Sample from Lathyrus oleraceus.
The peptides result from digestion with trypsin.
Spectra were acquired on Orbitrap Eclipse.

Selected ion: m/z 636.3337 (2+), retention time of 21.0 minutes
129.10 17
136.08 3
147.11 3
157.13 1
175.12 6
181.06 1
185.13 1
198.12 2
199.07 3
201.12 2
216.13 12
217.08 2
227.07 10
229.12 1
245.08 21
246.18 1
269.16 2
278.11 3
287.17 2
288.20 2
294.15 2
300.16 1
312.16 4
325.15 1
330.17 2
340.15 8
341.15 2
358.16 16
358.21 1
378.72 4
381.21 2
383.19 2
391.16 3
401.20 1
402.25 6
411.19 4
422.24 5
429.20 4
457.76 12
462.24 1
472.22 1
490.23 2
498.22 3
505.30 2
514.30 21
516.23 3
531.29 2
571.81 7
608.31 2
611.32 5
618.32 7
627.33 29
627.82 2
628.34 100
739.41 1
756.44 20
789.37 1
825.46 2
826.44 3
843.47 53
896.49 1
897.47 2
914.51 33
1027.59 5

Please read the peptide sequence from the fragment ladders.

The precursor has m/z 636.3337 and charge 2+, which gives a neutral mass of 1270.653 Da.

The y series is read from the C-terminus and starts from water plus a proton (19.018):
y1 175.12: +156.10 = R
y2 288.20: +113.08 = L/I
y3 402.25: +114.05 = N
y4 531.29: +129.04 = E
y5 628.34: +97.05 = P
y6 756.44: +128.10 = K
y7 843.47: +87.03 = S
y8 914.51: +71.04 = A
y9 1027.59: +113.08 = L/I
The whole peptide (MH+) lies 244.07 above the last y ion, matching a gap that could be D + E, or M(+15.99) + P

b-ion ladder, read starting at the N-terminus, from a single proton (1.007):
b2 245.08: +244.07 = a gap that could be D + E, or M(+15.99) + P
b3 358.16: +113.08 = L/I
b4 429.20: +71.04 = A
b5 516.23: +87.03 = S

Result: <244.07>LASKPENLR, incomplete where a mass is shown. Any L could be I.

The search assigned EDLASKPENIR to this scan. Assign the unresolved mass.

244.07 Da is ED, whose residues add up to 244.070.
Its calculated mass is 1270.652 Da, and the precursor gives 1270.653.

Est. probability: 0.99
Identified fragments:
mz,ion
175.12,y1
288.20,y2
402.25,y3
531.29,y4
628.34,y5
756.44,y6
378.72,y6 2+
843.47,y7
422.24,y7 2+
914.51,y8
457.76,y8 2+
1027.59,y9
514.30,y9 2+
571.81,y10 2+
245.08,b2
358.16,b3
429.20,b4
516.23,b5
611.32,y5-NH3
739.41,y6-NH3
825.46,y7-H2O
826.44,y7-NH3
897.47,y8-NH3
505.30,y9-H2O 2+
227.07,b2-H2O
340.15,b3-H2O
411.19,b4-H2O
498.22,b5-H2O
217.08,a2
330.17,a3
401.20,a4
627.33,prec-H2O 2+
627.82,prec-NH3 2+
157.13,LA-CO internal
185.13,LA internal
198.12,SK-H2O internal
201.12,DL-CO internal
216.13,SK internal
229.12,DL internal
269.16,ASK-H2O internal
287.17,ASK internal
300.16,DLA internal
341.15,PEN internal